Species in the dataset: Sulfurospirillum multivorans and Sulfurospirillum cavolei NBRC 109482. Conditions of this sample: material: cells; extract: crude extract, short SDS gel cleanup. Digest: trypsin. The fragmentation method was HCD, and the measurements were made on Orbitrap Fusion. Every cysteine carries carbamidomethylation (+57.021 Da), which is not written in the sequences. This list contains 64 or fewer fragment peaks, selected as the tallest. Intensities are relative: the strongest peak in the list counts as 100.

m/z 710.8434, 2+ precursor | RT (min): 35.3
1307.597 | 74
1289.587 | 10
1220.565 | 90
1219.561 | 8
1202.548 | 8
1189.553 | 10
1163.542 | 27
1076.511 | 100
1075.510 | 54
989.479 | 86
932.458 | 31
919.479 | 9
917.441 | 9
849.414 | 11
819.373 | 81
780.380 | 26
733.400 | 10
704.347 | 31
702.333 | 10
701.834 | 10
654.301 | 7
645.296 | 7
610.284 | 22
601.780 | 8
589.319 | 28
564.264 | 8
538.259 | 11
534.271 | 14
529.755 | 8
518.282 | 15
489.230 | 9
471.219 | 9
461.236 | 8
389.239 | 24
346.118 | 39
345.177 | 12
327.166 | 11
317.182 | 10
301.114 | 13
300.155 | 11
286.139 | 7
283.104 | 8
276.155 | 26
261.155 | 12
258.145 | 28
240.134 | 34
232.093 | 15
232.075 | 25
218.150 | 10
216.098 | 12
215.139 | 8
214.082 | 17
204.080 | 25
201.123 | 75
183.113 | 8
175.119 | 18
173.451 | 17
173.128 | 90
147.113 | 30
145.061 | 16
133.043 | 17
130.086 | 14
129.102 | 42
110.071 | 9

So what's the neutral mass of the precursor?
1419.672 Da, found by subtracting 1.00728 from the m/z and multiplying the difference by 2.

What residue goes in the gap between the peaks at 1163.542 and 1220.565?
Subtraction gives 57.023, which matches the residue mass of glycine (G) (57.021).

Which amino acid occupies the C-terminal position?
Lysine (K)

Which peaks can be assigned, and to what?
| m/z | ion |
|---|---|
| 1076.511 | y10 |
| 1220.565 | y12 |
| 173.128 | a2 |
| 989.479 | y9 |
| 819.373 | y7 |
| 201.123 | b2 |
| 1307.597 | y13 |
| 129.102 | y1-H2O |
| 240.134 | b3-H2O |
| 932.458 | y8 |
| 704.347 | y6 |
| 147.113 | y1 |
| 258.145 | b3 |
| 589.319 | y5 |
| 1163.542 | y11 |
| 276.155 | y2 |
| 389.239 | y3 |
| 214.082 | int. SGS-H2O |
| 145.061 | int. SG |
| 518.282 | y4 |
| 232.093 | int. SGS |
| 130.086 | y1-NH3 |
| 345.177 | b4 |
| 327.166 | b4-H2O |
| 702.333 | p-NH3^2+ |
| 1289.587 | y13-H2O |
| 701.834 | p-H2O^2+ |
| 317.182 | a4 |
| 489.230 | b6 |
| 471.219 | b6-H2O |
| 529.755 | y10-H2O^2+ |
| 1202.548 | y12-H2O |
| 461.236 | a6 |
| 601.780 | y12-H2O^2+ |
| 183.113 | b2-H2O |
| 654.301 | y13^2+ |
| 645.296 | y13-H2O^2+ |
| 286.139 | int. GLD |

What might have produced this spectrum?
ISGSSGLDDAEIEK (prob. 0.99)

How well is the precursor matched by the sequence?
theoretical_mz=710.8437; error=-0.5 ppm.